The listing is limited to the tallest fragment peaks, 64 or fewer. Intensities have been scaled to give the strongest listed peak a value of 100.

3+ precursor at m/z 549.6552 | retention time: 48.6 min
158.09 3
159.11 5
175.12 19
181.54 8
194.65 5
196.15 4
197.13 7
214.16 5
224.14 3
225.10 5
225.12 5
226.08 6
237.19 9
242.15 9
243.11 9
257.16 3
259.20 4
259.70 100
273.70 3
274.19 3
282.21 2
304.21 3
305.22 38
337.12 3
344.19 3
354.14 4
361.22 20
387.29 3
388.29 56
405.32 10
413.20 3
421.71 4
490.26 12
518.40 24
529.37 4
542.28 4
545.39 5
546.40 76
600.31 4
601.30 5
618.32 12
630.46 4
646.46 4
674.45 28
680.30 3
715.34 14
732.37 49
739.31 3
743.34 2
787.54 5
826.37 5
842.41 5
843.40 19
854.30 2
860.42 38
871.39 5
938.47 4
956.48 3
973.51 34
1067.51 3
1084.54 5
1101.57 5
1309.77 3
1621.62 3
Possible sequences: {"K[TMTpro]LQLQNQESVR": "leaning, 65%", "[TMTpro]-KLQLQNQESVR": "doubtful, 35%"}
The doubt is over which residue is modified.
Protein: SRC kinase signaling inhibitor 1 (Srcin1, A0A571BG39)
Protein positions: 674-684
Organism: Mus musculus
Precursor neutral mass: 1645.944 Da
Matched peaks, assuming the first:
  175.12 y1 +R
  274.19 y2 +V
  361.22 y3 +S
  490.26 y4 +E
  618.32 y5 +Q
  732.37 y6 +N
  860.42 y7 +Q
  973.51 y8 +L
  1101.57 y9 +Q
  546.40 b2 +K[TMTpro]L
  273.70 b2++
  674.45 b3 +Q
  787.54 b4 +L
  158.09 y1-NH3
  257.16 y2-NH3
  344.19 y3-NH3
  600.31 y5-H2O
  601.30 y5-NH3
  715.34 y6-NH3
  842.41 y7-H2O
  843.40 y7-NH3
  421.71 y7-H2O++
  956.48 y8-NH3
  1084.54 y9-NH3
  542.28 y9-H2O++
  529.37 b2-NH3
  405.32 a1
  518.40 a2
  646.46 a3
  214.16 internal LQ-CO
  242.15 internal LQ
  243.11 internal QN
  305.22 tag ion

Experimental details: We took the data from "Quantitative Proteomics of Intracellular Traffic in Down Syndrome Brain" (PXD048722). The sample was prepared from Mus musculus. Sample details: strain: Ts65Dn x B6C3F1 offspring; material: cerebral cortex synaptic fraction; extract: Triton-insoluble synaptic fraction. Proteins were subjected to digestion with trypsin. Instrument used: Orbitrap Fusion.